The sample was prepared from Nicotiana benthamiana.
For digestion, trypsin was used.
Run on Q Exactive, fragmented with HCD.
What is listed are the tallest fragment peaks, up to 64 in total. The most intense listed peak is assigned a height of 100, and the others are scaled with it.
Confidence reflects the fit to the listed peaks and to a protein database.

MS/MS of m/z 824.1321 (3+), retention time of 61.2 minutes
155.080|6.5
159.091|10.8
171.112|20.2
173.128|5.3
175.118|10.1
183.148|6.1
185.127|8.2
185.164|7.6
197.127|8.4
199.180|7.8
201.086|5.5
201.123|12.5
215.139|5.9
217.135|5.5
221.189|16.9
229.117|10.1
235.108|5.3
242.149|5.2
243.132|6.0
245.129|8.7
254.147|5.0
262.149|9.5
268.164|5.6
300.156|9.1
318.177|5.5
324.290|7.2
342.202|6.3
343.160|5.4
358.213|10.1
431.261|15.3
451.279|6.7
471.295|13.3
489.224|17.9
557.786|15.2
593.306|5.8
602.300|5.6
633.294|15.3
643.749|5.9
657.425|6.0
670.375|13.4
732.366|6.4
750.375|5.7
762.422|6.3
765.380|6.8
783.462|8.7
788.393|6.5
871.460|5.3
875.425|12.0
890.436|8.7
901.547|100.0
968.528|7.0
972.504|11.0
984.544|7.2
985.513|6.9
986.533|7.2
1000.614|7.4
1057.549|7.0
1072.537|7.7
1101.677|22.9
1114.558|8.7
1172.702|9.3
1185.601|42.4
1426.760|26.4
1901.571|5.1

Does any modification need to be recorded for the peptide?
No.

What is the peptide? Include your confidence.
KELDALLSDEALATVPFLILGNK (secure)

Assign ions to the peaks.
318.18 is y3 | 431.26 is y4 | 657.43 is y6 | 901.55 is y8 | 451.28 is y8(2+) | 1000.61 is y9 | 1101.68 is y10 | 1172.70 is y11 | 670.38 is b6 | 783.46 is b7 | 985.51 is b9 | 1114.56 is b10 | 557.79 is b10(2+) | 1185.60 is b11 | 593.31 is b11(2+) | 984.54 is y19-17(2+) | 171.11 is int(LG) | 173.13 is int(LS-28) | 185.13 is int(AL) | 197.13 is int(VP) | 201.09 is int(EA) | 201.12 is int(LS) | 215.14 is int(EL-28) | 217.14 is int(PF-28) | 229.12 is int(LD) | 243.13 is int(EL) | 245.13 is int(PF) | 300.16 is int(LDA) | 358.21 is int(PFL) | 471.30 is int(PFLI)

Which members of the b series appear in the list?
b6, b7, b9, b10 and b11.

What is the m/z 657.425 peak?
m/z 657.425 corresponds to y6, i.e. the last 6 residues (LILGNK), charge 1+.

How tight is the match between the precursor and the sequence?
The calculated value is m/z 824.1316, and the resulting error is +0.6 ppm.